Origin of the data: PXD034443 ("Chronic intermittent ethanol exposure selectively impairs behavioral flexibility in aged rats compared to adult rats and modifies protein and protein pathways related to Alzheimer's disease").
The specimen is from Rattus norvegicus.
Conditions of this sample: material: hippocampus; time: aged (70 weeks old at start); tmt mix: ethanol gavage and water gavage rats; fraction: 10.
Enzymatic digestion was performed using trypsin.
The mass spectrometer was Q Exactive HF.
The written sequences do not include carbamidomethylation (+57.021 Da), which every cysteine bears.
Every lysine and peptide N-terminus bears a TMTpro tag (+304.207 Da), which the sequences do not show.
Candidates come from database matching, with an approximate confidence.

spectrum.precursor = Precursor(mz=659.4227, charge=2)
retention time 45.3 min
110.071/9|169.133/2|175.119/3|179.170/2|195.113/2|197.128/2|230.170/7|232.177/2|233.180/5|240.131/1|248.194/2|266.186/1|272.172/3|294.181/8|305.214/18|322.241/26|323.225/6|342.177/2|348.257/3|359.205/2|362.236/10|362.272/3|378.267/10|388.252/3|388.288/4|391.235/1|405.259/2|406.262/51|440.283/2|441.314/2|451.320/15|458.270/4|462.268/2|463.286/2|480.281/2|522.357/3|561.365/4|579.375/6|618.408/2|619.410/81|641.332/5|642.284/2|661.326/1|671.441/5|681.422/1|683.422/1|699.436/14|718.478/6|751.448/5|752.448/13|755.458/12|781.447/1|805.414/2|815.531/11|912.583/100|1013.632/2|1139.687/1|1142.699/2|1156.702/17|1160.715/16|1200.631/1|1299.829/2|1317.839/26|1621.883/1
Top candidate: TPPVPAK, probability 0.99
Modified residues: only the fixed ones; Chemical formula: C49[13C]14H106N10[15N]4O15; Error: -0.4 ppm; Intensity explained: 64%; Backbone bonds with an ion: 6 of 6; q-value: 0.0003; From protein: Muscular LMNA-interacting protein (Mlip, A0A096MK47); Location: 225-231; Organism: Rattus norvegicus; Stretches of unproven order: none
What each peak is:
int PV-CO	169.133
int PP	195.113
int PV	197.128
int PPV	294.181
intact tag	305.214
a1	378.267
int PPVP	391.235
b1	406.262
y1	451.320
int PPVPA	462.268
y2	522.357
y3	619.410
a4	671.441
b4-H2O	681.422
b4	699.436
y4	718.478
y5	815.531
y6	912.583
p	1317.839